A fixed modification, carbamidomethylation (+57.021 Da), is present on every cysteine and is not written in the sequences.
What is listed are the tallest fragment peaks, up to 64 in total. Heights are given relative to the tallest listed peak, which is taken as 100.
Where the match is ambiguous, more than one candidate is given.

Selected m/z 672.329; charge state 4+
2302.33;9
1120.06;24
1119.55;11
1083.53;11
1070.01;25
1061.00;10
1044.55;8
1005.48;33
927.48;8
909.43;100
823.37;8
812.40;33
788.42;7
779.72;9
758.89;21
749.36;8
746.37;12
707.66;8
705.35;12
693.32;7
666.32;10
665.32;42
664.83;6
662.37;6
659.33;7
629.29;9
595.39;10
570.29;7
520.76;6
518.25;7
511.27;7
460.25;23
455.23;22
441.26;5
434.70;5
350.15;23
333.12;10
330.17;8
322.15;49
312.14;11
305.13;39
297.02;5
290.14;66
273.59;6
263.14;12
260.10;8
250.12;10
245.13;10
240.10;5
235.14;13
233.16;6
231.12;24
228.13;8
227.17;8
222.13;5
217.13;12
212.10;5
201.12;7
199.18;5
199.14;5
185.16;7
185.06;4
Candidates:
1) WYVVQ[Deamidated]TNYDRWKHPFFLDDR (favoured, 75%)
2) WYVVQTNYDRWKHPFFLDDR via the M+1 peak (outside chance, 15%)
3) WYVVQTN[Deamidated]YDRWKHPFFLDDR (outside chance, 5%)
From protein: Acid ceramidase (ASAH1, Q13510)
Protein's organism: Homo sapiens
Precursor neutral mass: 2685.287 Da
Interpreted peaks (top candidate): 909.43 = y(7); 290.14 = y(2); 322.15 = a(2); 665.32 = y(5); 812.40 = y(6); 1005.48 = y(15)^2; 1070.01 = y(16)^2; 1120.06 = y(17)^2+i; 350.15 = b(2); 455.23 = y(7)^2; 758.89 = y(11)^2; 235.14 = internal YV-CO; 217.13 = internal PF-CO; 263.14 = internal YV; 1119.55 = y(17)^2; 245.13 = internal PF; 1061.00 = y(16)-H2O^2; 779.72 = y(18)^3; 659.33 = b(5)-H2O; 518.25 = y(4); 199.14 = internal VV

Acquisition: The origin of the sample is Homo sapiens. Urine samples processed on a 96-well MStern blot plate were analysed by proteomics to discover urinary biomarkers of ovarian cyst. Sample conditions: material: urine; method: MStern blot, Q Exactive, 75 min gradient, DDA. Protein cleavage by trypsin. MS/MS fragmentation: HCD.